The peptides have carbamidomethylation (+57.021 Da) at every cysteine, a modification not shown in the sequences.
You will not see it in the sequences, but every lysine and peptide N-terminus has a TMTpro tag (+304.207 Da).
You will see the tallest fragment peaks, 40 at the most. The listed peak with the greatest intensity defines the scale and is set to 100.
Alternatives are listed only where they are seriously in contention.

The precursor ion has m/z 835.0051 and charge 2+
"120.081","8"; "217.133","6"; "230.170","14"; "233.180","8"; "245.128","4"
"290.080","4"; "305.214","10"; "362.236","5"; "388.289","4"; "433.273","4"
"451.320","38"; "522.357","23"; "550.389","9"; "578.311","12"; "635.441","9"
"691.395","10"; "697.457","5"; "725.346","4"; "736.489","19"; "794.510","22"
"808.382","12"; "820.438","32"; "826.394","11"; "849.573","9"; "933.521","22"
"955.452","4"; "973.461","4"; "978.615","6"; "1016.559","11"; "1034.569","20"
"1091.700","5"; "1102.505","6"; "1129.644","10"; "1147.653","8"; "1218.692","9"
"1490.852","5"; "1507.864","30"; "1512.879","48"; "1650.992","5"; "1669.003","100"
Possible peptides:
1. GSELEITIAK, probability 99%
PTMs: only the fixed ones | Mass error: +0.1 ppm | Backbone bonds with an ion: 8 of 9 | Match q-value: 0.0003 | Protein match: Isoleucine--tRNA ligase, cytoplasmic (IARS, A0A9F3QTX6) | Location: 929-938
Peak annotations:
"120.081","8" "?"; "217.133","6" "?"; "230.170","14" "?"; "233.180","8" "?"; "245.128","4" "?"
"290.080","4" "?"; "305.214","10" "intact tag"; "362.236","5" "b1"; "388.289","4" "?"; "433.273","4" "?"
"451.320","38" "y1"; "522.357","23" "y2"; "550.389","9" "?"; "578.311","12" "b3"; "635.441","9" "y3"
"691.395","10" "b4"; "697.457","5" "?"; "725.346","4" "?"; "736.489","19" "y4"; "794.510","22" "?"
"808.382","12" "?"; "820.438","32" "b5"; "826.394","11" "?"; "849.573","9" "y5"; "933.521","22" "b6"
"955.452","4" "?"; "973.461","4" "?"; "978.615","6" "y6"; "1016.559","11" "b7-H2O"; "1034.569","20" "b7"
"1091.700","5" "y7"; "1102.505","6" "?"; "1129.644","10" "b8-H2O"; "1147.653","8" "b8"; "1218.692","9" "b9"
"1490.852","5" "?"; "1507.864","30" "?"; "1512.879","48" "?"; "1650.992","5" "?"; "1669.003","100" "p"

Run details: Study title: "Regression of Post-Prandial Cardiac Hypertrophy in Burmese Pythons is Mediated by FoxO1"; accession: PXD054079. The biological material was derived from Python bivittatus. Sample conditions: material: heart ventricle tissue; mixed: pooled feeding timepoints (TMT multiplex). Protease used: trypsin. MS/MS acquired on Q Exactive HF-X. Fragments with a clear isotope pattern were recalculated as singly charged ions.